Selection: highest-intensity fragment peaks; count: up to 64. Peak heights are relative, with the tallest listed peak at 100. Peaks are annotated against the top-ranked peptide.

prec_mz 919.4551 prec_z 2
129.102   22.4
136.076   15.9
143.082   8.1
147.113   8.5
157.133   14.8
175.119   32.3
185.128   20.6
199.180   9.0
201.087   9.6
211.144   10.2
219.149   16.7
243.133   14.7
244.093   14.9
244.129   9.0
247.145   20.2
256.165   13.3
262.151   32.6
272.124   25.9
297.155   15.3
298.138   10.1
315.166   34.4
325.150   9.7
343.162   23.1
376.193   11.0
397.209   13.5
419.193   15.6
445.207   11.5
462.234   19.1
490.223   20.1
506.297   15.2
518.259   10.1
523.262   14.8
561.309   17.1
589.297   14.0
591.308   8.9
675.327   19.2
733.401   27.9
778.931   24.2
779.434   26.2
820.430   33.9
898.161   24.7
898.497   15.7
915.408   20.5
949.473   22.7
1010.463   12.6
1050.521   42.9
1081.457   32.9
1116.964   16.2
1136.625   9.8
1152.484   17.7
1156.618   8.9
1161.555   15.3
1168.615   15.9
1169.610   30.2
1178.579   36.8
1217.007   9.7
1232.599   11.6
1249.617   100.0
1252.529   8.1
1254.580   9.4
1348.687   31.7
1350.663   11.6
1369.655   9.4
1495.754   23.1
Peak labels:
y1: 175.119
y2: 262.151
y3: 376.193
y4: 523.262
y6: 733.401
y7: 820.430
y8: 949.473
y9: 1050.521
y10: 1178.579
y11: 1249.617
y12: 1348.687
y13: 1495.754
b3: 244.093
b4: 343.162
b6: 589.297
y10-NH3: 1161.555
y11-NH3: 1232.599
b4-H2O: 325.150
a4: 315.166
int(PI): 211.144
int(VF-CO): 219.149
int(VF): 247.145
int(DGV): 272.124
int(DGVF): 419.193
int(IFNS): 462.234
Best hit: ADGVFVAQTESPIFNSR, confident, 99%
Modified residues: none
Elemental formula: C81H124N22O27
Monoisotopic mass: 1836.9006 Da
Mass error: -2.7 ppm
Matched intensity: 52%
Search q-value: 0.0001
Neutral mass: 1836.896 Da
Residues whose order the peaks leave open: A1-G3, P12-I13

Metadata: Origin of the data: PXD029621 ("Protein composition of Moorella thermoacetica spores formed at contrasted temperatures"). The sample derives from Moorella thermoacetica ATCC 39073. Conditions of this sample: strain: ATCC 39073; material: spores; treatment: sporulation at 55 °C; medium: meat liver agar; extract: total spore protein extract. The digestion used trypsin. Instrument used: Exactive Plus. Fragmentation used: HCD.